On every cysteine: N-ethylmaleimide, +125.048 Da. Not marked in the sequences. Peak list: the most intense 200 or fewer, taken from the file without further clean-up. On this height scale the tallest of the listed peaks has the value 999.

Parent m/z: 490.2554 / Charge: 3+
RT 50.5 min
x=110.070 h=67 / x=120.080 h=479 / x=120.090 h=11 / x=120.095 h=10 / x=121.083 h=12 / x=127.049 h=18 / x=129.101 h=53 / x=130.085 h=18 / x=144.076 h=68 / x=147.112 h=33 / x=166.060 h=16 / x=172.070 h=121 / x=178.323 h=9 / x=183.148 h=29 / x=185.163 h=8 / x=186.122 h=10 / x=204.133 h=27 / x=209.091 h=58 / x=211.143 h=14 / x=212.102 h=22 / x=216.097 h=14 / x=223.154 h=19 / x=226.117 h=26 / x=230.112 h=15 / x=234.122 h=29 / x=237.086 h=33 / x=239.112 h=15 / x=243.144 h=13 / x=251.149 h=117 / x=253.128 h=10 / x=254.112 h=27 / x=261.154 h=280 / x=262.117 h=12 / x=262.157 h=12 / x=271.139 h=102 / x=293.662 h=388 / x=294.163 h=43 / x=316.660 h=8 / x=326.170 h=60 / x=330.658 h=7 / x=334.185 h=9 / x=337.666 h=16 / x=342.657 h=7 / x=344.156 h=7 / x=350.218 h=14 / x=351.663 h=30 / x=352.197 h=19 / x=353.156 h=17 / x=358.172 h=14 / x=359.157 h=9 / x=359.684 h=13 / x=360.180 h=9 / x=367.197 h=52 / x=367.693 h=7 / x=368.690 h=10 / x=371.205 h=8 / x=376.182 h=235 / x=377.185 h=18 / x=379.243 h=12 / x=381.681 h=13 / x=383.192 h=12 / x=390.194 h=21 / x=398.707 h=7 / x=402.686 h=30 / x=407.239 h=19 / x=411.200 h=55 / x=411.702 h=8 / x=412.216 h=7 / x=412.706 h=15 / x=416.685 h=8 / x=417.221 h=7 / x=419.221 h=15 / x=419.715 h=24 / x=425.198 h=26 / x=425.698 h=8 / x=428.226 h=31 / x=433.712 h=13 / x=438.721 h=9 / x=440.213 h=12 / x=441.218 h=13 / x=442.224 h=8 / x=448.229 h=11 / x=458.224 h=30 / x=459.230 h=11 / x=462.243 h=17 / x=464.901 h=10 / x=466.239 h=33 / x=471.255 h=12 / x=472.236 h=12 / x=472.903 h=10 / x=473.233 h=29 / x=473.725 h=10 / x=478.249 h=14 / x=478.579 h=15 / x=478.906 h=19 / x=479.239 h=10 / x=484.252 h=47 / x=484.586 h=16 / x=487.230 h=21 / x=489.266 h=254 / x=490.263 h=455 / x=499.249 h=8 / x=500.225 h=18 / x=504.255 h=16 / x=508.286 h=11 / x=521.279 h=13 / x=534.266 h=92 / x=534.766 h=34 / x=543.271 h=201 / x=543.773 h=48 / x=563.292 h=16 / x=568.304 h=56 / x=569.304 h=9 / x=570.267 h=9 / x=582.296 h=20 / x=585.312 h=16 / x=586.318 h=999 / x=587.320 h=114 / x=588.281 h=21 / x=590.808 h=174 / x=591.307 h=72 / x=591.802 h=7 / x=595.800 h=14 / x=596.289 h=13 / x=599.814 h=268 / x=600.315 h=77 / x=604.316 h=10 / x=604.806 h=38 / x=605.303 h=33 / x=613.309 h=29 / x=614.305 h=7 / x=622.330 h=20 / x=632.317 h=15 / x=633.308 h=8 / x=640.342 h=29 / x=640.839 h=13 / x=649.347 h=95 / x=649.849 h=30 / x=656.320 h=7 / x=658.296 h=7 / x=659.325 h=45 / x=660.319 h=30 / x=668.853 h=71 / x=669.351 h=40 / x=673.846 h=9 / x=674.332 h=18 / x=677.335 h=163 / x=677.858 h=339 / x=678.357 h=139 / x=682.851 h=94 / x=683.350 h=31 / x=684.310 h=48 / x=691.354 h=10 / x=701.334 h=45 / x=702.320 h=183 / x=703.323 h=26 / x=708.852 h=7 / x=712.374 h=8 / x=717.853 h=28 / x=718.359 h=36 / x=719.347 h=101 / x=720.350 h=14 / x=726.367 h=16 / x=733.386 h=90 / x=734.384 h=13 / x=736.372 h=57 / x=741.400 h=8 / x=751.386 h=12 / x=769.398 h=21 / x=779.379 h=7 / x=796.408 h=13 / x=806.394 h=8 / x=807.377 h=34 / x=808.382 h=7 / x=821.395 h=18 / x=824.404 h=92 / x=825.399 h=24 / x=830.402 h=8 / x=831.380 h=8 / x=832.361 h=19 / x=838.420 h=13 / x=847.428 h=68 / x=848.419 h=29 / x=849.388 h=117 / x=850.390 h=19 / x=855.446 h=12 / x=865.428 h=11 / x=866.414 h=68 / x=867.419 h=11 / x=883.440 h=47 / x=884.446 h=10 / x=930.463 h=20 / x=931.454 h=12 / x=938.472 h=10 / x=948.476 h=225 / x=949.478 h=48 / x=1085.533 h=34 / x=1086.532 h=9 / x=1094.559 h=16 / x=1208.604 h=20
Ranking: {"NGVLHTNFPLDGGK": "99%"}
Mods: none; Chemical formula: C65H101N19O20; Precursor error: -1.8 ppm; Intensity explained: 69%; Bonds covered: 12 of 13; Observed mass: 1467.744 Da
Peak labels: 586.318 [y6], 120.080 [imm(F)], 293.662 [y6++], 677.858 [y13++], 261.154 [y3], 599.814 [y11++], 376.182 [y4], 948.476 [y9], 543.271 [y10++], 590.808 [y11-H2O++], 678.357 [y13++ M+1], 172.070 [b2], 251.149 [int LH], 587.320 [y6 M+1], 271.139 [b3], 719.347 [b7-NH3], 649.347 [y12++], 534.266 [y10-H2O++], 733.386 [y7], 600.315 [y11++ M+1], 591.307 [y11-H2O++ M+1], 668.853 [y13-H2O++], 144.076 [a2], 866.414 [b8-NH3], 847.428 [y8], 110.070 [imm(H)], 326.170 [int PLD], 736.372 [b7], 568.304 [y6-H2O], 129.101 [y1-H2O], 367.197 [y7++], 543.773 [y10++ M+1], 949.478 [y9 M+1], 883.440 [b8], 484.252 [precursor-H2O+++], 294.163 [y6++ M+1], 669.351 [y13-H2O++ M+1], 604.806 [b11++], 718.359 [b7-H2O], 534.766 [y10-H2O++ M+1], 1085.533 [y10], 605.303 [b11++ M+1], 147.112 [y1], 466.239 [int LHTN], 649.849 [y12++ M+1], 640.342 [y12-H2O++], 183.148 [int PL-CO], 234.122 [int NF-CO], 254.112 [b3-NH3], 204.133 [y2], 1208.604 [b11], 930.463 [y9-H2O], 622.330 [b6], 223.154 [int LH-CO], 407.239 [int GVLH], 352.197 [int LHT], 500.225 [int HTNF], 130.085 [y1-NH3], 377.185 [y4 M+1], 353.156 [int HTN], 504.255 [b5-NH3], 484.586 [precursor-H2O+++ M+1], 239.112 [int HT], 720.350 [b7-NH3 M+1], 216.097 [int TN], 211.143 [int PL], 358.172 [y4-H2O], 350.218 [int VLH], 595.800 [b11-H2O++], 243.144 [a3], 734.384 [y7 M+1], 359.684 [b7-H2O++], 433.712 [b8-NH3++], 640.839 [y12-H2O++ M+1], 596.289 [b11-NH3++], 521.279 [b5], 931.454 [y9-NH3], 262.117 [int NF], 121.083 [imm(F) M+1], 471.255 [y5-H2O], 472.236 [y5-NH3], 855.446 [a8], 440.213 [int PLDGG], 262.157 [y3 M+1], 383.192 [int PLDG], 865.428 [b8-H2O], 867.419 [b8-NH3 M+1], 368.690 [b7++], 604.316 [b6-H2O], 186.122 [y2-H2O], 884.446 [b8 M+1], 253.128 [b3-H2O], 360.180 [b7-NH3++], 1086.532 [y10 M+1], 334.185 [int LHT-H2O], 569.304 [y6-H2O M+1], 359.157 [y4-NH3], 830.402 [y8-NH3]

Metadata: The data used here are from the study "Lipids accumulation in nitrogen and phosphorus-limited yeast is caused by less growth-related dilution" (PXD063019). Species listed for the study: Yarrowia lipolytica and Rhodotorula toruloides. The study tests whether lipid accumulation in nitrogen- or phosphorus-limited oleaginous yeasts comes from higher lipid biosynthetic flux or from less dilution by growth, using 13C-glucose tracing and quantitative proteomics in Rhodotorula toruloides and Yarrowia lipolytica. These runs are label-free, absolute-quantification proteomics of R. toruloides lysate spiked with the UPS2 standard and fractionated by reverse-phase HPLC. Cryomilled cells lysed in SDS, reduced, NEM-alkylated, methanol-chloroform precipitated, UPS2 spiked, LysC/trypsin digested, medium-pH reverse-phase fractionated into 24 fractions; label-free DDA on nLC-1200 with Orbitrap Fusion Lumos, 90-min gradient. Sample details: strain: IFO0880; material: cells; method: label-free data-dependent acquisition, Orbitrap Fusion Lumos. Cleaved with trypsin. Fragmentation was carried out by HCD.